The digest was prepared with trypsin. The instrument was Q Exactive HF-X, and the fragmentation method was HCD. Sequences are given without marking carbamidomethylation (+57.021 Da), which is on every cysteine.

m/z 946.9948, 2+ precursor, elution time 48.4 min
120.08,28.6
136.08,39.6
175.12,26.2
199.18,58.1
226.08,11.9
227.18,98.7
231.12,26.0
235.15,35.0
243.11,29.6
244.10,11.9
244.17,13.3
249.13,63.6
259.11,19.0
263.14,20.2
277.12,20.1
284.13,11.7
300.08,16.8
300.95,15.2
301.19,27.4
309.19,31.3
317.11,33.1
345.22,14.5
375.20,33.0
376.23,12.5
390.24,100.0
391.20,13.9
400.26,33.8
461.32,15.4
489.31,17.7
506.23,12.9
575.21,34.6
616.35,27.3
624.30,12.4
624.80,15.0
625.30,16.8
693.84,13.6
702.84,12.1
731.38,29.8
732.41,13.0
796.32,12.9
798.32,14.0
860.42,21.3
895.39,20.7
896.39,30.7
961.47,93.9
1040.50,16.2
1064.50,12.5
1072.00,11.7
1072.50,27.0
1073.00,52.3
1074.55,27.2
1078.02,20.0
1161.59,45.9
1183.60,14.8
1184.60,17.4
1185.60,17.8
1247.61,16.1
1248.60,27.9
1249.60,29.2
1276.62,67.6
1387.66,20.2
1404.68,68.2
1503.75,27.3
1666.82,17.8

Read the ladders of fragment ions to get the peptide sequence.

The neutral mass is 1891.975 Da for the 2+ precursor at m/z 946.9948.

With water plus a proton (19.018) as the starting point, the y ladder from the C-terminus reads:
y1 175.12: +156.10 = R
y3 375.20: +200.08 = a gap consistent with A + E
y5 616.35: +241.15 = a gap consistent with L/I + Q
y6 731.38: +115.03 = D
y7 860.42: +129.04 = E
y8 961.47: +101.05 = T
y9 1074.55: +113.08 = L/I
y10 1161.59: +87.04 = S
y11 1276.62: +115.03 = D
y12 1404.68: +128.06 = Q
y13 1503.75: +99.07 = V
y14 1666.82: +163.07 = Y
Gap between the last y ion and the whole peptide (MH+): 226.16 = a mass that would fit L/I + L/I

b series (read from the N-terminus; start 1.007, a proton):
b2 227.18: +226.17 = a mass that would fit L/I + L/I
b3 390.24: +163.06 = Y
b4 489.31: +99.07 = V
b6 732.41: +243.10 = a gap consistent with D + Q, or E + N, or G + W

Sequence with mass gaps: (226.17 Da)YVQDSLTED(241.15 Da)(200.08 Da)R. Each L may be isoleucine.

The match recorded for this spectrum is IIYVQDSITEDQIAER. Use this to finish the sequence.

II accounts for the 226.17 gap (calc. 226.168).
QI accounts for the 241.15 gap (calc. 241.143).
AE accounts for the 200.08 gap (calc. 200.080).
Peptide mass: 1891.953 Da (calculated).

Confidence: 99%
Fragment matches: {"175.12": "y1 +R", "375.20": "y3 +AE", "616.35": "y5 +QI", "731.38": "y6 +D", "860.42": "y7 +E", "961.47": "y8 +T", "1074.55": "y9 +I", "1161.59": "y10 +S", "1276.62": "y11 +D", "1404.68": "y12 +Q", "702.84": "y12^2+", "1503.75": "y13 +V", "1666.82": "y14 +Y", "227.18": "b2 +II", "390.24": "b3 +Y", "489.31": "b4 +V", "732.41": "b6 +QD", "1387.66": "y12-NH3", "693.84": "y12-H2O^2+", "199.18": "a2", "461.32": "a4", "235.15": "internal-YV-CO", "244.10": "internal-QD", "263.14": "internal-YV", "376.23": "internal-IYV", "136.08": "immonium Y"}